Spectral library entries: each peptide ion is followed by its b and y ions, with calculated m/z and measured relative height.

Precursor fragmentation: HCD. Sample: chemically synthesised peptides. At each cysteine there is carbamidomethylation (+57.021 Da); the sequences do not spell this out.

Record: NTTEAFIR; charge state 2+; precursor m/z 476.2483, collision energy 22
picco 736.399 int. 100 (y6)
picco 635.351 int. 45 (y5)
picco 216.098 int. 40 (b2)
picco 506.309 int. 25 (y4)
picco 435.271 int. 12 (y3)
picco 175.119 int. 6 (y1)
picco 419.227 int. 6 (y7++)
picco 288.203 int. 4 (y2)
picco 368.703 int. 4 (y6++)
picco 837.446 int. 4 (y7)
picco 317.146 int. 1 (b3)

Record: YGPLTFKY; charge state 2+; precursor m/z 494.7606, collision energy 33
picco 384.718 int. 100 (y6++)
picco 558.292 int. 62 (y4)
picco 825.451 int. 62 (y7)
picco 182.081 int. 57 (y1)
picco 310.176 int. 49 (y2)
picco 671.376 int. 37 (y5)
picco 768.429 int. 37 (y6)
picco 221.092 int. 30 (b2)
picco 457.245 int. 29 (y3)
picco 318.145 int. 11 (b3)
picco 807.440 int. 10 (b7)
picco 404.224 int. 5 (b7++)
picco 532.277 int. 2 (b5)

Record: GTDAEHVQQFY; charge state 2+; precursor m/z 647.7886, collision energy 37
picco 710.310 int. 100 (b7)
picco 182.081 int. 97 (y1)
picco 611.242 int. 95 (b6)
picco 838.369 int. 70 (b8)
picco 329.150 int. 42 (y2)
picco 966.428 int. 39 (b9)
picco 159.076 int. 32 (b2)
picco 274.103 int. 12 (b3)
picco 345.140 int. 7 (b4)
picco 474.183 int. 5 (b5)
picco 419.688 int. 4 (b8++)
picco 1113.496 int. 3 (b10)

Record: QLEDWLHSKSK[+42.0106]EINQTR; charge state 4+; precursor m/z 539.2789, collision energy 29
picco 685.363 int. 100 (y11++)
picco 638.322 int. 87 (y15+++)
picco 518.268 int. 80 (y4)
picco 595.308 int. 51 (y14+++)
picco 616.833 int. 45 (y10++)
picco 556.965 int. 33 (y13+++)
picco 631.352 int. 33 (y5)
picco 457.244 int. 25 (y11+++)
picco 404.225 int. 22 (y3)
picco 741.905 int. 21 (y12++)
picco 760.395 int. 21 (y6)
picco 276.167 int. 16 (y2)
picco 175.119 int. 13 (y1)
picco 676.017 int. 13 (y16+++)
picco 626.983 int. 10 (b15+++)
picco 494.939 int. 9 (y12+++)
picco 1017.532 int. 9 (y8)
picco 834.944 int. 8 (y13++)
picco 573.317 int. 5 (y9++)
picco 242.150 int. 4 (b2)
picco 892.458 int. 4 (y14++)

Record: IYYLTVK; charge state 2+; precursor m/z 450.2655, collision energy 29
picco 623.376 int. 100 (y5)
picco 786.440 int. 68 (y6)
picco 347.229 int. 39 (y3)
picco 277.155 int. 29 (b2)
picco 147.113 int. 21 (y1)
picco 246.181 int. 20 (y2)
picco 460.313 int. 20 (y4)
picco 440.218 int. 6 (b3)
picco 753.418 int. 3 (b6)
picco 393.723 int. 2 (y6++)

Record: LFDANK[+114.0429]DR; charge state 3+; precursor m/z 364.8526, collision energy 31
picco 290.146 int. 100 (y2)
picco 646.327 int. 95 (y4)
picco 717.364 int. 95 (y5)
picco 175.119 int. 86 (y1)
picco 532.284 int. 74 (y3)
picco 832.391 int. 68 (y6)
picco 376.187 int. 21 (b3)
picco 261.160 int. 14 (b2)
picco 266.646 int. 6 (y3++)
picco 323.667 int. 5 (y4++)
picco 359.186 int. 4 (y5++)
picco 416.699 int. 2 (y6++)
picco 447.224 int. 2 (b4)

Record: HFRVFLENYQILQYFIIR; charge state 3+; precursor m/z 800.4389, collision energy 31
picco 952.561 int. 100 (y7)
picco 800.430 int. 95 (y12++)
picco 667.836 int. 77 (b10++)
picco 522.275 int. 75 (b8++)
picco 839.477 int. 75 (y6)
picco 1065.646 int. 56 (y8)
picco 603.806 int. 54 (b9++)
picco 711.419 int. 49 (y5)
picco 1043.542 int. 37 (b8)
picco 724.378 int. 26 (b11++)
picco 929.499 int. 22 (b7)
picco 1193.704 int. 22 (y9)
picco 175.119 int. 21 (y1)
picco 548.355 int. 21 (y4)
picco 1206.605 int. 19 (b9)
picco 1334.664 int. 15 (b10)
picco 465.253 int. 13 (b7++)
picco 687.373 int. 13 (b5)
picco 288.203 int. 10 (y2)
picco 400.732 int. 7 (b6++)
picco 401.287 int. 7 (y3)
picco 1131.625 int. 7 (y17++)
picco 844.949 int. 6 (b13++)
picco 285.135 int. 4 (b2)
picco 344.190 int. 4 (b5++)
picco 356.213 int. 4 (y5++)
picco 930.506 int. 4 (y14++)